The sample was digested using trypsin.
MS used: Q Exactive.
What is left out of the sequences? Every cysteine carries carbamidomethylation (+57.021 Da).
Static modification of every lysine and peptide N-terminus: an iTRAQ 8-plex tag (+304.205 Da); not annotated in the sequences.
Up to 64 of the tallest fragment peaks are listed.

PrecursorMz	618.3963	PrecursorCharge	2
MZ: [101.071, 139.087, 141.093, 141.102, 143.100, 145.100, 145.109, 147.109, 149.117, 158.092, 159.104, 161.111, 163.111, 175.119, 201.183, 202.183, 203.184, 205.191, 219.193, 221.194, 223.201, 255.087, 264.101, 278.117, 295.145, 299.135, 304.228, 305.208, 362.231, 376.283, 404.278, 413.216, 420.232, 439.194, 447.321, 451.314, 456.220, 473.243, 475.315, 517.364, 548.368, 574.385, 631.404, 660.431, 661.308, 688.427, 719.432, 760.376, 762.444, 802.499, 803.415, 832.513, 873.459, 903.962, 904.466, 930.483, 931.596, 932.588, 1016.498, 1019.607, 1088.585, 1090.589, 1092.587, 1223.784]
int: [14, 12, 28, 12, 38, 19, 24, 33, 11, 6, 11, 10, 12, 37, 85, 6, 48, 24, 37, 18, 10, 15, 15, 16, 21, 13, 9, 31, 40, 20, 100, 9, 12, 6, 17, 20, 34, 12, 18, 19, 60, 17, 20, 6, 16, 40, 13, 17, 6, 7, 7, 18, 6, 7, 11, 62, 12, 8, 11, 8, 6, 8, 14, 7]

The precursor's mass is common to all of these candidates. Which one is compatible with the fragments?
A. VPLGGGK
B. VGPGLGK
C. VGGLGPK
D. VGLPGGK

Final answer: C, VGGLGPK. Matching the b and y ions to the spectrum gives 3 for A, 3 for B, 6 for C and 4 for D.

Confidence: 90%
Annotated peaks: 305.208 is tag ion, 376.283 is a1, 404.278 is b1, 451.314 is y1, 548.368 is y2, 631.404 is b4, 660.431 is a5, 688.427 is b5, 832.513 is y6